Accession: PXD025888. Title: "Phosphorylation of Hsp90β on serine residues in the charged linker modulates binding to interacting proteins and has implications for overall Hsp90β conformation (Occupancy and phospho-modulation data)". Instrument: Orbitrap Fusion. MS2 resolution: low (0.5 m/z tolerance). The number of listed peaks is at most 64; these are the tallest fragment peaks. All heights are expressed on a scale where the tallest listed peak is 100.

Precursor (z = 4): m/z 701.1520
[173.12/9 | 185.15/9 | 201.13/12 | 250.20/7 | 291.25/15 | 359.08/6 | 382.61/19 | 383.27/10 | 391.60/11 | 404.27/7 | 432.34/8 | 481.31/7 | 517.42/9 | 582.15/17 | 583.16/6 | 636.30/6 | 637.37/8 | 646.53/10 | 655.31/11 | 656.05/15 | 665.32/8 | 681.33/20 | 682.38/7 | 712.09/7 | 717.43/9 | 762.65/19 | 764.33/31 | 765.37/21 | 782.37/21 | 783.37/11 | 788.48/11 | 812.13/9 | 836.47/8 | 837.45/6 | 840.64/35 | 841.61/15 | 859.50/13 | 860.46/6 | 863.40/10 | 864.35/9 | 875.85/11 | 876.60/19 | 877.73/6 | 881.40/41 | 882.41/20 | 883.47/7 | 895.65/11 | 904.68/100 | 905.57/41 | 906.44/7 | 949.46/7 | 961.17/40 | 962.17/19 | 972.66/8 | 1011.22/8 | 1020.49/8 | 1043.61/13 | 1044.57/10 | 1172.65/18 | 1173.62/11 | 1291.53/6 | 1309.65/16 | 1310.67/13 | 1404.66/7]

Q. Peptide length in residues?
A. 27 amino acid residues.

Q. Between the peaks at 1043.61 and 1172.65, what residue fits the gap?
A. Subtraction gives 129.04, which matches the residue mass of glutamate (E) (129.04).

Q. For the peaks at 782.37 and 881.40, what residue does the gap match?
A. The residue matching the gap of 99.03 is valine (V), residue mass 99.07.

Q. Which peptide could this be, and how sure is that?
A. SK[Label:13C(6)15N(2)]DDQVTVIGAGVTLHEALAAAELLK[Label:13C(6)15N(2)]K[Label:13C(6)15N(2)], probability 99%

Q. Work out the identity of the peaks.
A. 291.25 [y2], 404.27 [y3], 517.42 [y4], 646.53 [y5], 717.43 [y6], 359.08 [y6++], 788.48 [y7], 859.50 [y8], 972.66 [y9], 1043.61 [y10], 1172.65 [y11], 1309.65 [y12], 655.31 [y12++], 712.09 [y13++], 812.13 [y15++], 840.64 [y16++], 875.85 [y17++], 904.68 [y18++], 961.17 [y19++], 582.15 [b5], 782.37 [b7], 391.60 [b7++], 881.40 [b8], 895.65 [y18-H2O++], 764.33 [b7-H2O], 863.40 [b8-H2O], 681.33 [b6 or b14-H2O++], 762.65 [y14++ or b23+++], 583.16 [b5 iso1], 783.37 [b7 iso1], 860.46 [y8 iso1], 882.41 [b8 iso1], 1044.57 [y10 iso1], 1173.62 [y11 iso1], 1310.67 [y12 iso1]